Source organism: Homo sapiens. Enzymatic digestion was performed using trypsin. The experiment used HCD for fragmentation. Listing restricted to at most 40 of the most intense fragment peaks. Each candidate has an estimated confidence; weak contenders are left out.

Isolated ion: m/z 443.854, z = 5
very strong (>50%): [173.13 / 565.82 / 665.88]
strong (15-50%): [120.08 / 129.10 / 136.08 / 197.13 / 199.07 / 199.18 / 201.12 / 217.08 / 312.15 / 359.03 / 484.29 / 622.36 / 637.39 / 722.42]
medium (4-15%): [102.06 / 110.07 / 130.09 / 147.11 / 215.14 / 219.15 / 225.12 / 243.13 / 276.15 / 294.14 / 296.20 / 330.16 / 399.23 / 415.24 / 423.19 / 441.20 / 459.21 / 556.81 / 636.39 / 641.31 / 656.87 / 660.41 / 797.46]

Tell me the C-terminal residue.
Lysine, K.

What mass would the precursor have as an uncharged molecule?
The neutral mass is 2214.234 Da, from (m/z − 1.00728) × 5.

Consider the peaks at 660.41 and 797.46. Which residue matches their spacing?
The two peaks differ by 137.05; this matches histidine (H), residue mass 137.06.

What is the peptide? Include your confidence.
ELSELSLLSLYGIHKQKEK
Confidence in the match: almost certain

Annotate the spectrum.
173.13,int(LS-CO)
565.82,y9^2
665.88,y11^2
201.12,int(LS)
622.36,y10^2
136.08,Y immonium
484.29,y8^2
217.08,int(SE)
312.15,b3-H2O
722.42,y12^2
129.10,y1-H2O
199.07,int(SE-H2O)
441.20,b4-H2O
215.14,a2
399.23,y6^2
797.46,y6
225.12,b2-H2O
102.06,a1
459.21,b4
330.16,b3
556.81,y9-H2O^2
641.31,b6-H2O
660.41,y5
110.07,H immonium
243.13,b2
130.09,y1-NH3
276.15,y2
656.87,y11-H2O^2
147.11,y1
415.24,y10^3

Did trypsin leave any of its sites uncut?
2, C-terminal to K15 and K17.

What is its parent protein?
Prostatic acid phosphatase (ACP3, P15309), residues 237 to 255.